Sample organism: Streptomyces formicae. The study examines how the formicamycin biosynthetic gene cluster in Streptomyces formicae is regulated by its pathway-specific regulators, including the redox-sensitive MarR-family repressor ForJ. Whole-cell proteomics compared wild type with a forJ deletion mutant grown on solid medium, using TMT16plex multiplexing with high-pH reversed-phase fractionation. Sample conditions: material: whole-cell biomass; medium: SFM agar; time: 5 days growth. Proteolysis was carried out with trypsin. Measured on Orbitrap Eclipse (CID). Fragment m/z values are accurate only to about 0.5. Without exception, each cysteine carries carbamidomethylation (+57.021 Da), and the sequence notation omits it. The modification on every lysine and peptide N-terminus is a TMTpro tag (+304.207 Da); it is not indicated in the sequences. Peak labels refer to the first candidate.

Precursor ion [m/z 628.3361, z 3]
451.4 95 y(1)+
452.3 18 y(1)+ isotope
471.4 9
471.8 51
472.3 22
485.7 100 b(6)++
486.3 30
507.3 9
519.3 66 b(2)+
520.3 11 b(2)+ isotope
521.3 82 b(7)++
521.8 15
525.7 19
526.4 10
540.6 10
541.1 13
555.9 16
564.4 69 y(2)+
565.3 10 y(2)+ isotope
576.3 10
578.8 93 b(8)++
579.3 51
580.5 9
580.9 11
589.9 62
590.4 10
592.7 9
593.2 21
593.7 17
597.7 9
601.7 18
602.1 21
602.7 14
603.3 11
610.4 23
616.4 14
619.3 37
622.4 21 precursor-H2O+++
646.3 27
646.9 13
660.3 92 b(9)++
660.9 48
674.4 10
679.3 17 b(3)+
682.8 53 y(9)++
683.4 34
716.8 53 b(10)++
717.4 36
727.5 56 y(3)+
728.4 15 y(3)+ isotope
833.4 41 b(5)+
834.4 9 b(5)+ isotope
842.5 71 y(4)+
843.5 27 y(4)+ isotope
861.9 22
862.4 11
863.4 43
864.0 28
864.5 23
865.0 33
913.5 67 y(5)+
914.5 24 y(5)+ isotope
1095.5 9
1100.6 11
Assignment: VDCPGHADYIK
Assignment confidence: firm
Competing matches: none found
Modified residues: only the fixed ones | Elemental formula: C71[13C]14H133N17[15N]4O24S | Precursor error: -2.1 ppm | Share of listed intensity explained: 55% | Cleavages seen: 8 of 10 | Species: Streptomyces formicae | Measured neutral mass: 1881.986 Da | Peptide ends: one end was not made by the enzyme